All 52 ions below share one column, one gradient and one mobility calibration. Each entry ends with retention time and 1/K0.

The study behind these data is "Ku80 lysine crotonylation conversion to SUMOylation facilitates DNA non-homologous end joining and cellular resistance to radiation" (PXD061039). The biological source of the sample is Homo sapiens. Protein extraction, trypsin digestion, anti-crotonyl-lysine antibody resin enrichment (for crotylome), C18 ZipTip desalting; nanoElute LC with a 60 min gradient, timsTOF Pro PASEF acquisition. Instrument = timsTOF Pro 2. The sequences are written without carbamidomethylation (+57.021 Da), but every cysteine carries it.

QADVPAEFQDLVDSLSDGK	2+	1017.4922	80.1	1.191
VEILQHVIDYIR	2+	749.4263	61.3	1.069
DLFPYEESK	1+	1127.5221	34.9	1.242
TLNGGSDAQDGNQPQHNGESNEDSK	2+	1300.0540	4.3	1.212
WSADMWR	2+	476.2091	32.7	0.807
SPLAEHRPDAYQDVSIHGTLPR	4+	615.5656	25.6	0.912
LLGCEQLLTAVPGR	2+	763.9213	52.0	1.038
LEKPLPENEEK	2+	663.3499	6.7	0.961
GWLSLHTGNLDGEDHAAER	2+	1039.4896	31.6	1.208
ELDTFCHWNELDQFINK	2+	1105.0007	67.8	1.237
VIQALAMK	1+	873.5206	20.1	1.136
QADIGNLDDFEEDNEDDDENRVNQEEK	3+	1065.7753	36.5	1.041
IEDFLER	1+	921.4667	27.6	1.223
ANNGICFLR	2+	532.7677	28.2	0.864
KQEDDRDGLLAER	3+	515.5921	7.1	0.791
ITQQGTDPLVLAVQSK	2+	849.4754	42.7	1.099
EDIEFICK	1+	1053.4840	29.3	1.181
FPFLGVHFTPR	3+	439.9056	52.5	0.796
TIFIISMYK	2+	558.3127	58.0	0.900
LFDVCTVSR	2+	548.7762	30.1	0.880
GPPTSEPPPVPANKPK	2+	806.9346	8.8	1.065
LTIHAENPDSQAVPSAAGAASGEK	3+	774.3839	23.8	0.941
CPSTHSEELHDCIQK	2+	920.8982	6.3	1.121
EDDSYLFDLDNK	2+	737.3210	49.7	1.012
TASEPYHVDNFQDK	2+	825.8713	14.2	1.074
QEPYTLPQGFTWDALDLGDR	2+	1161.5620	79.3	1.271
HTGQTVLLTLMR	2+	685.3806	39.1	1.026
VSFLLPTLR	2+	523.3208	60.7	0.863
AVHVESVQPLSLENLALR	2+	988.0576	58.1	1.207
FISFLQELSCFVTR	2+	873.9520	88.2	1.112
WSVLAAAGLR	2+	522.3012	51.9	0.841
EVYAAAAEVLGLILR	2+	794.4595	88.3	1.152
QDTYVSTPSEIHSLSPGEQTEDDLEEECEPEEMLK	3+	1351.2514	56.3	1.140
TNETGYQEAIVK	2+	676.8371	15.2	0.978
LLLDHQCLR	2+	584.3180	19.3	0.940
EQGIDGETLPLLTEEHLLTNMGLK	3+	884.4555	80.3	1.024
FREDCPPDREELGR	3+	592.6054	9.1	0.833
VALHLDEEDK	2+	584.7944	12.7	0.928
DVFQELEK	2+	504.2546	37.6	0.873
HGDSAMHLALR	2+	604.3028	9.4	0.934
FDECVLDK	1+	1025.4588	20.7	1.156
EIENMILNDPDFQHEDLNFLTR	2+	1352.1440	75.8	1.348
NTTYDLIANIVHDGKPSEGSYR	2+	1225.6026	51.5	1.309
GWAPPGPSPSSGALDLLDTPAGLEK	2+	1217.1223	73.3	1.324
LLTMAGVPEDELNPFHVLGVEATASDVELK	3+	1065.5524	82.4	1.133
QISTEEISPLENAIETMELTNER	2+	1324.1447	80.0	1.327
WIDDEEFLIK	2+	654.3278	59.3	0.956
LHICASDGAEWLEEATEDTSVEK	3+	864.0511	61.3	0.970
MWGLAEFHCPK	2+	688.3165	39.5	1.027
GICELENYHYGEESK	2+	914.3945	24.4	1.129
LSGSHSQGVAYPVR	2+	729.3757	8.2	1.017
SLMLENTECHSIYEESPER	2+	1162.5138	33.0	1.259